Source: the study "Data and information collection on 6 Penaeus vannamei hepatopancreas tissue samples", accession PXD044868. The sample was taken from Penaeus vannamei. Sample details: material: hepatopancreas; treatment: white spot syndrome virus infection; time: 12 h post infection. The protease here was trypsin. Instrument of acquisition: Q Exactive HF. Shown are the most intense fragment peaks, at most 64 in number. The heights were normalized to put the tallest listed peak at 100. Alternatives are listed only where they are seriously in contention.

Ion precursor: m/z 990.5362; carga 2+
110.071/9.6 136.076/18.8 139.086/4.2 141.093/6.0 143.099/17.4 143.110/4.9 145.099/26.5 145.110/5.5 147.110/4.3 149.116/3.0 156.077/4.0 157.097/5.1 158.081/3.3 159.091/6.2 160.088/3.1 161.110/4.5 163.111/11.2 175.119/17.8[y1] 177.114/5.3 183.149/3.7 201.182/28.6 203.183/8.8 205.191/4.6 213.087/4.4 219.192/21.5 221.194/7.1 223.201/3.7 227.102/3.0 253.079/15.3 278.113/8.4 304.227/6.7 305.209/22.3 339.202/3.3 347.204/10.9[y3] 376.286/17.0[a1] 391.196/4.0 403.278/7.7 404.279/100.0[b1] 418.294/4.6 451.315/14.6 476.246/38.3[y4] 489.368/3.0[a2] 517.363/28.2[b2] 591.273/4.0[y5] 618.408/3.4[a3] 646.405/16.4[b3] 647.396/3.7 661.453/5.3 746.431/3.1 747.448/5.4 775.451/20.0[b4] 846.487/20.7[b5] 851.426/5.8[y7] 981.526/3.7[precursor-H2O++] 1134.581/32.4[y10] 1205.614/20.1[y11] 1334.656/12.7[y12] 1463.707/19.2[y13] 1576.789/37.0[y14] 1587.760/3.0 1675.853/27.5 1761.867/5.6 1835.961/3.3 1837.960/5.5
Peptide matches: {"[iTRAQ8plex]-VIEEAPSVFLDEATR": "99%"}
Modified residues: an iTRAQ 8-plex tag on the N-terminus
Calculated mass: 1979.0518 Da
Matched intensity: 52%
Cleavages seen: 10 of 14
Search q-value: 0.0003
Protein match: Propionyl-CoA carboxylase alpha chain, mitochondrial (C7M84_006250, A0A3R7QR84)
Taxon: Penaeus vannamei